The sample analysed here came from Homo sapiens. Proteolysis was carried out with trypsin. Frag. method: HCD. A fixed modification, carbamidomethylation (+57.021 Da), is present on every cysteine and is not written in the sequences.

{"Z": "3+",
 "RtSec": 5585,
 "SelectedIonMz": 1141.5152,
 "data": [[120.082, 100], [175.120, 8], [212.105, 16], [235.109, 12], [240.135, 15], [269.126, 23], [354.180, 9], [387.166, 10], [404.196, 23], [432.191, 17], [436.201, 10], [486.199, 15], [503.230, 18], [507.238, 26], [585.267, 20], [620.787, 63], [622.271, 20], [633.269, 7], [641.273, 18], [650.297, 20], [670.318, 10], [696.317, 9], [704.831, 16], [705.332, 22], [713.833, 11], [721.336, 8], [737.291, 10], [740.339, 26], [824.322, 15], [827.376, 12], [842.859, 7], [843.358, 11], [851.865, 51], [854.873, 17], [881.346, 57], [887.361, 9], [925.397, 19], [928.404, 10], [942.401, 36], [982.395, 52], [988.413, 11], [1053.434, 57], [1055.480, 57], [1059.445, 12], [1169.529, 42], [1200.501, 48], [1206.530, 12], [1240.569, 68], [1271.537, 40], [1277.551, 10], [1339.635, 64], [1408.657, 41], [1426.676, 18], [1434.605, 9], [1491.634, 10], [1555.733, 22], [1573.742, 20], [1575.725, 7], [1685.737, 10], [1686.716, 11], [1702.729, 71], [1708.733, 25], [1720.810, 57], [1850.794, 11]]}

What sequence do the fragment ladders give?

For precursor m/z 1141.5152 and charge 3+: neutral mass 3421.524 Da.

The y ladder begins at 19.018 (water plus a proton) and is read from the C-terminus:
y1 175.120: +156.102 = R
y3 436.201: +261.081 = maybe C(+57.02) + T, or M(+15.99) + N; order not shown
y4 507.238: +71.037 = A
y5 622.271: +115.033 = D
y6 737.291: +115.020 = D
y7 824.322: +87.031 = S
y8 881.346: +57.024 = G
y9 982.395: +101.049 = T
y10 1053.434: +71.039 = A
y11 1200.501: +147.067 = F
y12 1271.537: +71.036 = A
y13 1434.605: +163.068 = Y
y14 1491.634: +57.029 = G
y16 1702.729: +211.095 = maybe N + P; order not shown
Final y -> MH+: 1719.80 = an open gap

The b ladder begins at 1.007 (a proton) and is read from the N-terminus:
b(n) 641.273: +640.266 = an open gap
b(n) 740.339: +99.066 = V
b(n) 827.376: +87.037 = S
b(n) 942.401: +115.025 = D
b(n) 1055.480: +113.079 = L/I
b(n) 1169.529: +114.049 = N
b(n) 1240.569: +71.040 = A
b(n) 1339.635: +99.066 = V
b(n) 1426.676: +87.041 = S
b(n) 1573.742: +147.066 = F
b(n) 1720.810: +147.068 = F

Partial sequence: <gap 640.266>VSDLNAVSFF<gap 211.095>GYAFATGSDDA<gap 261.081>R. L stands for leucine or isoleucine, which have the same mass.

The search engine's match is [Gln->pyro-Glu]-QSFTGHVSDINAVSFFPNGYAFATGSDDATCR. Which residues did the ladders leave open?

[Gln->pyro-Glu]-QSFTGH accounts for the 640.266 gap (calc. 640.261).
PN accounts for the 211.095 gap (calc. 211.096).
TC[Carbamidomethyl] accounts for the 261.081 gap (calc. 261.078).
Whole peptide: calculated 3421.495 Da, measured 3421.524.

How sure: 99%
What each peak is: 120.082 imm(F) | 175.120 y1+ | 212.105 internal-PN | 235.109 internal-SF | 269.126 internal-PNG | 432.191 internal-PNGY | 436.201 y3+ | 486.199 b5-H2O+ | 503.230 internal-PNGYA | 507.238 y4+ | 585.267 b11++ | 620.787 b12++ | 622.271 y5+ | 641.273 b6+ | 650.297 internal-PNGYAF | 670.318 b13++ | 704.831 b14-H2O++ | 705.332 b14-NH3++ | 713.833 b14++ | 737.291 y6+ | 740.339 b7+ | 824.322 y7+ | 827.376 b8+ | 842.859 y16-H2O++ | 843.358 y16-NH3++ | 851.865 y16++ | 881.346 y8+ | 925.397 y17++ | 942.401 b9+ | 982.395 y9+ | 1053.434 y10+ | 1055.480 b10+ | 1169.529 b11+ | 1200.501 y11+ | 1240.569 b12+ | 1271.537 y12+ | 1339.635 b13+ | 1408.657 b14-H2O+ | 1426.676 b14+ | 1434.605 y13+ | 1491.634 y14+ | 1555.733 b15-H2O+ | 1573.742 b15+ | 1702.729 y16+ | 1720.810 b16+